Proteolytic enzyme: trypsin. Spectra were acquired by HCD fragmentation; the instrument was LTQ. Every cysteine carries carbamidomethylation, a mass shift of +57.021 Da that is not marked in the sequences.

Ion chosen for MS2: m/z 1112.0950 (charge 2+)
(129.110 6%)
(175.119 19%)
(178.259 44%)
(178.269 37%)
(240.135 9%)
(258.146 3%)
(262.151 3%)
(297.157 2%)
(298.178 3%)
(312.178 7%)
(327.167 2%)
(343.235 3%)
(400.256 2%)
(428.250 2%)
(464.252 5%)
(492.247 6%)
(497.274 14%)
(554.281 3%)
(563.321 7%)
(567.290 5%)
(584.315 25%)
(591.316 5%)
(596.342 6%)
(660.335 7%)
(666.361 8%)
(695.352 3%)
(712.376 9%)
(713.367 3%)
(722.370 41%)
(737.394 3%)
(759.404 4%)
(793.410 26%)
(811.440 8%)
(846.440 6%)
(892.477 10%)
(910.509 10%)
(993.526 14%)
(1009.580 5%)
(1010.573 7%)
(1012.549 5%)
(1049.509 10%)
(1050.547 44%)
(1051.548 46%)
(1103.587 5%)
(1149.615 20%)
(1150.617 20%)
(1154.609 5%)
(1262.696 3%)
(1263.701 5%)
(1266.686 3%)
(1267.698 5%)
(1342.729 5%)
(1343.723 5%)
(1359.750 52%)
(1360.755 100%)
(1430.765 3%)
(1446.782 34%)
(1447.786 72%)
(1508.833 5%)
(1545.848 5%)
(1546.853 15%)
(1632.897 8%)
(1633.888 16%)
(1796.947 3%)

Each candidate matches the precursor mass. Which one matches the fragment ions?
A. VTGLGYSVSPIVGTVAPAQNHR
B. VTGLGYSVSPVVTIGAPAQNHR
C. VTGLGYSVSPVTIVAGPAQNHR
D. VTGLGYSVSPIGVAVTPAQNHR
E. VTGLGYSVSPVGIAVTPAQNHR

A.

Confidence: high
Interpreted peaks:
y13	1359.750
y10 iso1	1051.548
y10	1050.547
y6	722.370
y14	1446.782
y7	793.410
y11 iso1	1150.617
y11	1149.615
y1	175.119
y16 iso1	1633.888
y9	993.526
y8	892.477
b3-H2O	240.135
y16	1632.897
y2	312.178
a6	563.321
b7-H2O	660.335
b9-H2O	846.440
b6	591.316
parent-NH3++	1103.587
y13-NH3 iso1	1343.723
y13-NH3	1342.729
y15	1545.848
b8-H2O	759.404
b3	258.146
y4	554.281
y12	1262.696
internal SPI	298.178
b5	428.250
a5	400.256
internal PAQ	297.157